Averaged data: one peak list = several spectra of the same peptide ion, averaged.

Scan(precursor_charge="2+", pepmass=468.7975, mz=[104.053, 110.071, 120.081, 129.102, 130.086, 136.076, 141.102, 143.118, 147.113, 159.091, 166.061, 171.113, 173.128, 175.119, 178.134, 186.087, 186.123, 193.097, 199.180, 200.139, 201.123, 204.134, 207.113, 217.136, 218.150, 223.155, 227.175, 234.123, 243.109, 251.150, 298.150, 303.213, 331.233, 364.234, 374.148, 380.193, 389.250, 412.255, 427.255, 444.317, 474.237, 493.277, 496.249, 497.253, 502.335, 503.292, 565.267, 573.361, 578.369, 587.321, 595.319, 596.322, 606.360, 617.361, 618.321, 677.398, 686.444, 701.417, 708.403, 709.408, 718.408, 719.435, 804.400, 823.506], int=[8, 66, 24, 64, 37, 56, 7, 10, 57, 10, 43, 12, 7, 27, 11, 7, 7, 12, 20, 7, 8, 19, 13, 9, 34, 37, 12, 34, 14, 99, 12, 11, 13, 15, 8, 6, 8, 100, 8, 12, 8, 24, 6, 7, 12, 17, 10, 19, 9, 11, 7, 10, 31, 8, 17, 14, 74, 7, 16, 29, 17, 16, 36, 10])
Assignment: LHLELLAK [near certain]
Modified residues: none; Calculated monoisotopic mass: 935.5804 Da; Bonds covered: 7 of 7; Organism: Escherichia coli
Peak labels:
110.07 → immonium H
129.10 → y_1-H2O
130.09 → y_1-NH3
147.11 → y_1
199.18 → int LL-CO
200.14 → y_2-H2O
201.12 → y_2-NH3
218.15 → y_2
223.16 → a_2
227.18 → int LL
251.15 → b_2
331.23 → y_3
364.23 → b_3
380.19 → int HLE
412.26 → y_7 2+
427.26 → int ELLA
444.32 → y_4
493.28 → b_4
573.36 → y_5
578.37 → a_5
606.36 → b_5
686.44 → y_6
823.51 → y_7

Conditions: The biological material was derived from Escherichia coli. The spectra were recorded with HCD fragmentation.